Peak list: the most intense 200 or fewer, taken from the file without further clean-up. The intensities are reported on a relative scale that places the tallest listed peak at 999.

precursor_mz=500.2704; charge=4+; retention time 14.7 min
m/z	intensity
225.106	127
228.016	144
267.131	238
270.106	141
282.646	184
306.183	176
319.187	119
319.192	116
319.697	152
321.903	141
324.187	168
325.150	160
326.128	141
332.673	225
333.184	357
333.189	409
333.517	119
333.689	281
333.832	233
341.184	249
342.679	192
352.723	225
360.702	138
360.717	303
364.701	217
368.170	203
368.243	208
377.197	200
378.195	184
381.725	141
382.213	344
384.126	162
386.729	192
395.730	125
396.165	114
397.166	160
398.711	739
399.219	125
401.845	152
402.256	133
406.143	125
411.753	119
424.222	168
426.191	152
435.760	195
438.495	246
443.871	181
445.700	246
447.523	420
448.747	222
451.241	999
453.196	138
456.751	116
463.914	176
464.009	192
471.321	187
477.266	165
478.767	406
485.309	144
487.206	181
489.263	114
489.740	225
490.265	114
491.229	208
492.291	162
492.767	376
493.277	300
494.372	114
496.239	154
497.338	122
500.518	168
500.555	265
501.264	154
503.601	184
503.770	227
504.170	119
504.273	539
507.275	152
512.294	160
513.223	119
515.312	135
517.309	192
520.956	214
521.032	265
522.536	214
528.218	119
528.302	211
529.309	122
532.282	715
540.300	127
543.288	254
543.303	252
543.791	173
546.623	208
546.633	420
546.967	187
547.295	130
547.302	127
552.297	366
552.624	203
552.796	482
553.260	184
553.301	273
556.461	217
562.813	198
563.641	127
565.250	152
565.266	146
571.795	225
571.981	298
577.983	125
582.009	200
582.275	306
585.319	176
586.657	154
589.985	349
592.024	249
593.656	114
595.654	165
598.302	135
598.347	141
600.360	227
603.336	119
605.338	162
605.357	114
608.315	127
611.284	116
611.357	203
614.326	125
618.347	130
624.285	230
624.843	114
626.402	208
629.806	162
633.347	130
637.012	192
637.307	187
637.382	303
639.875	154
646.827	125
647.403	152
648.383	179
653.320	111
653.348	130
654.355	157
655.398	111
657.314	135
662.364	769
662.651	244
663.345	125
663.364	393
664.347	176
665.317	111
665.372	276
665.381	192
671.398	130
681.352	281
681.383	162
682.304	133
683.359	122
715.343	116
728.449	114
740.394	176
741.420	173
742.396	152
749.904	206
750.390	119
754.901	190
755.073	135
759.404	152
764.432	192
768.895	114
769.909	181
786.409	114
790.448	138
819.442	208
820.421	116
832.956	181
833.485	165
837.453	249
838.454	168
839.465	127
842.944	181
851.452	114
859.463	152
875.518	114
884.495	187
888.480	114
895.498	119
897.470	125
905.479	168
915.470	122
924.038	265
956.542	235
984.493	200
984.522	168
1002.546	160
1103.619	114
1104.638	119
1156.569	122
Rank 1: TIKGAGHMVPTDKPRAAFT
P(correct): 90%
Not ruled out: -
Modified residues: none | Monoisotopic mass: 1997.0517 Da | Share of listed intensity explained: 17% | Protein's organism: Mus musculus
Fragment assignments: 662.364 y6, 398.711 b8^2, 552.796 y10^2 isotope, 333.189 b7^2, 663.364 y6 isotope, 552.297 y10^2, 637.382 a7, 333.689 b7^2 isotope, 665.372 b7, 553.301 y10^2 2nd isotope, 543.288 y10-H2O^2, 267.131 y2, 503.770 y9^2, 552.624 y16^3, 386.729 y7-H2O^2, 543.791 y10-H2O^2 isotope, 324.187 b7-H2O^2, 905.479 y8, 790.448 y7, 547.295 b11^2, 395.730 y7^2, 577.983 b17^3, 895.498 b9

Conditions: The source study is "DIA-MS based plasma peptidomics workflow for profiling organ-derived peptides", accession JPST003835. The material is from Mus musculus. Endogenous peptide extraction from mouse plasma (6 µL equivalent) and organs (400 µg equivalent); timsTOF HT LC-MS with DDA and DIA acquisition; some liver DDA runs compare precursor charge ranges 1-5 and 2-5. The sample: material: muscle; extract: endogenous peptide extract. A protease was not used on the sample before the peptides were measured. Instrument for these spectra: timsTOF HT.